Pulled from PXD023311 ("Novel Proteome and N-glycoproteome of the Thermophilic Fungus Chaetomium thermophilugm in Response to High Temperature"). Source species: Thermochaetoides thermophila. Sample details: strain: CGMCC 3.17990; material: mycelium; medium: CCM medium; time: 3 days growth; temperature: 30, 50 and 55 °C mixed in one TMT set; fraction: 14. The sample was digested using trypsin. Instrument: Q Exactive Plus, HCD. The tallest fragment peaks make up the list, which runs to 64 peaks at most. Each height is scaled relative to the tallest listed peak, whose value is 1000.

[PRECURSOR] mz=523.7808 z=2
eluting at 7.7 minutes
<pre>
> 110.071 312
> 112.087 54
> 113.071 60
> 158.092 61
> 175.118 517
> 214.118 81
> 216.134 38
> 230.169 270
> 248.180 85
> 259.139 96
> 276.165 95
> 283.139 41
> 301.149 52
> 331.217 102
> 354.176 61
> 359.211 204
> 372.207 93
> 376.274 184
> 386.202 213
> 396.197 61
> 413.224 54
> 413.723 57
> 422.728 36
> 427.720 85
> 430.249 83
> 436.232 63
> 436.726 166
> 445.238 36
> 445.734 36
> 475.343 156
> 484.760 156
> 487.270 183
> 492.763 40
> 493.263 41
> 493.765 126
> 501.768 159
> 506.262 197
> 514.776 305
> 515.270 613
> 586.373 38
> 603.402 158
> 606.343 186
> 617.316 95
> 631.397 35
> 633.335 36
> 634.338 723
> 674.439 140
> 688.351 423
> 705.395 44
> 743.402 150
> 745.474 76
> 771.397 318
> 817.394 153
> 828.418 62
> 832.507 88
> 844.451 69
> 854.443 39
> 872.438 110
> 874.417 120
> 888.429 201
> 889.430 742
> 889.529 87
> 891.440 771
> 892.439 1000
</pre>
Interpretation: (tmt)-EAGFHTR, almost certain, 98%
Modifications: a TMT 6/10/11-plex tag on the N-terminus
Chemical formula: C43[13C]4H72N13[15N]O13
Calculated monoisotopic mass: 1045.5508 Da
Bond coverage: 6 of 6
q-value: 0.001
Neutral mass: 1045.547 Da
Fragment annotation: 110.071 = imm. H | 112.087 = imm. R-NH3 | 158.092 = y1-NH3 | 175.118 = y1 | 230.169 = cleaved tag | 259.139 = y2-NH3 | 276.165 = y2 | 331.217 = a1 | 359.211 = b1 | 386.202 = b5²⁺ | 396.197 = y3-NH3 | 413.224 = y3 | 427.720 = b6-H2O²⁺ | 430.249 = b2 | 436.726 = b6²⁺ | 487.270 = b3 | 514.776 = p-H2O²⁺ | 515.270 = p-NH3²⁺ | 606.343 = a4 | 617.316 = y5 | 634.338 = b4 | 688.351 = y6 | 743.402 = a5 | 771.397 = b5 | 844.451 = a6 | 872.438 = b6